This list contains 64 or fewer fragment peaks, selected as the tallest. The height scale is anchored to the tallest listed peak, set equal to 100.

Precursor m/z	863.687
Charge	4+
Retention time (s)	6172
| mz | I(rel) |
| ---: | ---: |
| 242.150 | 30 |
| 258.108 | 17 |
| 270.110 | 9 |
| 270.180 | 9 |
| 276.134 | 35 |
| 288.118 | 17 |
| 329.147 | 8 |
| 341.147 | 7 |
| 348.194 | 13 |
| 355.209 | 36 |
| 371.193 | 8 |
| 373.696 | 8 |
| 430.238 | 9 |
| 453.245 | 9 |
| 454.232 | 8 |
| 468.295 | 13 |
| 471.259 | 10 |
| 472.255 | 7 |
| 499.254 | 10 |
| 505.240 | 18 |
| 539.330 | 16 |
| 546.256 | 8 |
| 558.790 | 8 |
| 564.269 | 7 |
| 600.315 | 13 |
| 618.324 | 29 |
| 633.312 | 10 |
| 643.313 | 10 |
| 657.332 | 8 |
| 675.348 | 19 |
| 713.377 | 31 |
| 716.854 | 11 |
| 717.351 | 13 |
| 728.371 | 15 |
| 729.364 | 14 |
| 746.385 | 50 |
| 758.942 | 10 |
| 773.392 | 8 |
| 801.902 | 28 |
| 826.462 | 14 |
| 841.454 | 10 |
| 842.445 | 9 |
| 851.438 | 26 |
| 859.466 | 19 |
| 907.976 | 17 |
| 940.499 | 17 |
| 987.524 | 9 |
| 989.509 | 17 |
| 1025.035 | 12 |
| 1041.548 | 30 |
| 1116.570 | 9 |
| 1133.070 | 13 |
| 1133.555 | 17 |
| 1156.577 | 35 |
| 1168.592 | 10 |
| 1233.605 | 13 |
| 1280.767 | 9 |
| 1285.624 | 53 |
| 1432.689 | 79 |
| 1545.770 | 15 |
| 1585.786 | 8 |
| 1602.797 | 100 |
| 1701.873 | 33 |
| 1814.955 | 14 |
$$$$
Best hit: FQSAAIGALQEASEAYLVGLFEDTNLC(+71.04)AIHAK, probability 90%
Modifications: propionamide on C27
Matched intensity: 87%
Bonds covered: 25 of 31
Source protein: Histone H3.3 (H3-3A, P84243)
Organism: Homo sapiens
Precursor neutral mass: 3450.719 Da
Residues whose order the peaks leave open: F1-Q2, S3-A5, S13-E14, H30-K32
Fragment annotation: 1602.797 is y14+ | 1432.689 is y12+ | 1285.624 is y11+ | 746.385 is b8+ | 355.209 is y3+ | 1156.577 is y10+ | 276.134 is b2+ | 1701.873 is y15+ | 713.377 is y6+ | 1041.548 is y9+ | 242.150 is internal-LQ | 618.324 is b6+ | 801.902 is y14++ | 851.438 is y15++ | 675.348 is b7+ | 859.466 is b9+ | 505.240 is b5+ | 288.118 is internal-EAS | 258.108 is internal-QE | 907.976 is y16++ | 989.509 is y17++ | 940.499 is y8+ | 539.330 is y5+ | 1545.770 is y13+ | 728.371 is b8-H2O+ | 826.462 is y7+ | 729.364 is b8-NH3+ | 1814.955 is y16+ | 717.351 is y12++ M+1 | 600.315 is b6-H2O+ | 468.295 is y4+ | 1133.070 is y20++ | 348.194 is internal-AYL | 1025.035 is y18++ | 716.854 is y12++ | 841.454 is b9-H2O+ | 1168.592 is y21++ | 643.313 is y11++ | 270.110 is internal-EAS-H2O | 842.445 is b9-NH3+ | 270.180 is internal-LVG | 987.524 is b10+ | 1116.570 is b11+ | 773.392 is y13++ | 657.332 is b7-H2O+ | 1585.786 is y14-NH3+ | 371.193 is internal-LQE | 329.147 is internal-QEA

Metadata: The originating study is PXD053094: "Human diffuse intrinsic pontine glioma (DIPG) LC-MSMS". The sample under study is from Homo sapiens. Sample details: material: anti-Flag immunoprecipitate from whole-cell lysate; extract: Flag affinity pull-down, SDS-PAGE gel bands. Peptides were generated by digestion with trypsin. The spectra come from Q Exactive HF, and fragmentation was by HCD.